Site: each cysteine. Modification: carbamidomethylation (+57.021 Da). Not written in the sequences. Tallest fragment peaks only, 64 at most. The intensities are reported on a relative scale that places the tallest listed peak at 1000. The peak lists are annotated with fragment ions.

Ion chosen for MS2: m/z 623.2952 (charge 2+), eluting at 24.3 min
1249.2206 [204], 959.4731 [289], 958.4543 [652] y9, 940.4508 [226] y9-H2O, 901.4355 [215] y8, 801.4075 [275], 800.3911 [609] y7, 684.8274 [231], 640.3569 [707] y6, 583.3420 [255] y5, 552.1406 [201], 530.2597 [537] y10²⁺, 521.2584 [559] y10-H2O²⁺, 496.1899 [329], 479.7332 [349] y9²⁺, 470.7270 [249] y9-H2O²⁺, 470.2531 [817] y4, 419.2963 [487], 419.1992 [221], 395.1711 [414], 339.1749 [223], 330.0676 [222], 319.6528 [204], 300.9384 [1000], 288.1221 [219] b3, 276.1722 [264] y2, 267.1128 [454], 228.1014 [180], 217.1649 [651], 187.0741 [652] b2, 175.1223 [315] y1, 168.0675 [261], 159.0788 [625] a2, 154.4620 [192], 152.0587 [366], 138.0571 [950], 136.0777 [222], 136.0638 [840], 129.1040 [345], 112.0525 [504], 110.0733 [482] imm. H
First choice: DATGTCGIGHTR, probability 0.99
Modified residues: only the fixed ones
Explained intensity: 45%
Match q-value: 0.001
Protein: Glutamine--fructose-6-phosphate aminotransferase [isomerizing] (glmS, A0A2X0QFP9)
Protein positions: 62-73
Order not shown by the fragments: D1-A2, G9-H10

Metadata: Sample details: material: bacterial cells; medium: meat simulation medium; time: exponential growth phase. Protein digestion was performed with trypsin. The fragmentation method was HCD, and the measurements were made on Q Exactive HF-X.